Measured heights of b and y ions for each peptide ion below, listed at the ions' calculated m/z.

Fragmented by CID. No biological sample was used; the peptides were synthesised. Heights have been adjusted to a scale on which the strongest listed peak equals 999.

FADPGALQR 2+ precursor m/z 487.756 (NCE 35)
175.119 30 y1
219.113 260 b2
303.178 50 y2
321.190 280 y6++
334.140 629 b3
378.704 470 y7++
416.262 100 y3
431.193 20 b4
544.320 80 y5
559.251 60 b6
641.373 999 y6
672.335 30 b7
756.400 460 y7
800.394 30 b8
827.437 30 y8

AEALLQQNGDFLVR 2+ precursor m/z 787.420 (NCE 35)
272.124 150 b3
274.187 100 y2
385.208 200 b4
387.271 180 y3
498.292 300 b5
534.340 260 y4
538.778 60 y9++
595.320 80 y10++
626.351 260 b6
649.367 90 y5
651.862 270 y11++
687.380 220 y12++
706.388 350 y6
751.902 20 y13++
754.409 260 b7
820.431 579 y7
868.452 130 b8
925.474 50 b9
948.490 769 y8
1040.501 160 b10
1076.548 999 y9
1187.569 150 b11
1189.632 470 y10
1300.653 110 b12
1302.716 50 y11
1373.754 20 y12
1399.722 260 b13

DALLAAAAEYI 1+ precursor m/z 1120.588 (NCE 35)
555.314 30 b6
626.351 90 b7
637.319 10 y6
697.388 130 b8
708.356 10 y7
826.430 480 b9
989.494 999 b10

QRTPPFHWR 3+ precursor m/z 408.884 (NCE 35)
175.119 68 y1
242.137 186 b4++
249.632 508 y3++
285.167 51 b2
290.664 186 b5++
361.198 677 y2
364.198 85 b6++
371.693 85 y5++
386.215 169 b3
420.219 169 y6++
432.727 203 b7++
470.743 68 y7++
483.267 34 b4
498.257 999 y3
525.767 51 b8++
645.326 271 y4
727.389 322 b6
742.378 135 y5

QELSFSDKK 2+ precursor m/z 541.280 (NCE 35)
275.208 999 y2
477.267 400 y4
711.367 200 y6
807.352 599 b7
824.451 400 y7
953.494 400 y8

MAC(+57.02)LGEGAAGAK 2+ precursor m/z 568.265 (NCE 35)
203.085 40 b2
275.171 50 y3
346.208 70 y4
363.116 380 b3
417.246 40 y5
467.227 739 y10++
474.267 300 y6
476.200 200 b4
502.745 100 y11++
533.221 70 b5
603.310 140 y7
660.331 999 y8
662.264 100 b6
719.285 20 b7
773.415 460 y9
790.322 30 b8
861.359 50 b9
918.381 20 b10
933.446 280 y10
989.418 50 b11
1004.483 60 y11

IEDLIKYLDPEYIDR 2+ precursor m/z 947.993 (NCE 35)
358.161 30 b3
403.230 10 y3
471.245 30 b4
566.293 70 y4
584.329 10 b5
695.336 30 y5
712.424 180 b6
746.882 20 b12++
792.389 999 y6
875.487 130 b7
907.416 230 y7
988.571 150 b8
1020.500 180 y8
1103.598 420 b9
1183.563 430 y9
1329.694 20 b11
1720.868 20 b14

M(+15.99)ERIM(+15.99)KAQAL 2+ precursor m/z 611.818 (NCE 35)
203.139 31 y2
265.668 16 y5++
277.085 31 b2
331.198 125 y3
347.157 31 b5++
402.235 94 y4
411.204 47 b6++
433.186 203 b3
446.723 234 b7++
473.779 312 y8++
510.752 546 b8++
530.330 203 y5
538.300 172 y9++
546.270 999 b4
677.365 47 y6
693.306 812 b5
790.449 31 y7
821.401 421 b6
892.438 515 b7
946.550 31 y8
1020.497 31 b8

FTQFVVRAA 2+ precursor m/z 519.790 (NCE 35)
161.092 40 y2
249.123 200 b2
258.169 20 y5++
317.193 559 y3
331.703 20 y6++
377.182 210 b3
395.732 519 y7++
416.262 919 y4
439.748 519 b7++
446.256 170 y8++
475.266 559 b8++
515.330 230 y5
524.250 20 b4
623.319 390 b5
662.398 999 y6
722.387 260 b6
790.457 539 y7
878.488 300 b7
891.505 40 y8
949.525 10 b8

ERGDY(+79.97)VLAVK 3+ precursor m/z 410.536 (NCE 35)
147.113 50 y1
215.655 290 y4++
229.603 20 b4++
246.181 110 y2
265.189 60 y5++
317.218 639 y3
343.172 20 b3
351.118 50 b5++
386.704 240 y6++
400.652 240 b6++
430.302 999 y4
444.217 30 y7++
457.194 120 b7++
458.199 40 b4
472.728 10 y8++
492.713 50 b8++
529.371 70 y5
542.247 20 b9++
701.229 60 b5
800.297 70 b6

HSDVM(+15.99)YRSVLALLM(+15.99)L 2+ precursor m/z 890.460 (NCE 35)
279.137 94 y2
340.125 38 b3
392.221 151 y3
439.194 75 b4
496.716 207 b8++
505.305 151 y4
546.251 132 b9++
576.343 94 y5
586.229 38 b5
597.849 75 y10++
602.793 75 b10++
638.311 264 b11++
671.367 75 y11++
689.427 132 y6
694.853 754 b12++
720.901 38 y12++
749.292 38 b6
751.395 999 b13++
788.495 19 y7
824.913 942 b14++
875.527 57 y8
905.393 19 b7
1031.628 38 y9
1091.494 170 b9
1194.692 57 y10
1204.578 320 b10
1275.615 377 b11
1341.727 75 y11
1388.699 320 b12
1440.795 75 y12
1501.783 226 b13
1555.822 57 y13
1642.854 38 y14